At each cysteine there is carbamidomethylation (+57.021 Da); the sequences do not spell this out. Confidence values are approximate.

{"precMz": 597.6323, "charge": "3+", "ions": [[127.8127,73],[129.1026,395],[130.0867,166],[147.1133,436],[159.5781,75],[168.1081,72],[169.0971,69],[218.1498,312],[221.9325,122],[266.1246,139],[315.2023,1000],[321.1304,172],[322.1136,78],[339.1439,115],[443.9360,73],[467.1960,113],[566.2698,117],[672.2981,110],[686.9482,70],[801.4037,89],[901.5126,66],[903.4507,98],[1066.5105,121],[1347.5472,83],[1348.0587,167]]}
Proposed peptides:
  SNHQVTVSHDGQSVPAK: 90%
Modified residues: none
Monoisotopic mass: 1789.8707 Da
Share of listed intensity explained: 74%
Precursor neutral mass: 1789.875 Da
Order not fixed by the main ion series: S1-H3, T6-H9, D10-V14
Fragment ions: 129.1026 [y1-H2O+], 130.0867 [y1-NH3+], 147.1133 [y1+], 169.0971 [internal PA], 218.1498 [y2+], 266.1246 [internal HQ], 315.2023 [y3+], 321.1304 [b3-H2O+], 322.1136 [b3-NH3+], 339.1439 [b3+], 467.1960 [b4+], 566.2698 [b5+], 801.4037 [y8+]

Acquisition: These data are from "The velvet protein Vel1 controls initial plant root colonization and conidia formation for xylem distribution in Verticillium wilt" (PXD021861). Species: Verticillium dahliae JR2. Sample details: strain: JR2; material: mycelium; medium: potato dextrose medium; time: 72 h growth; extract: GFP-Trap affinity pull-down. Proteins were cut into peptides with trypsin. The peptides were measured on Q Exactive HF. Note that fragments of known charge are reported as if singly charged.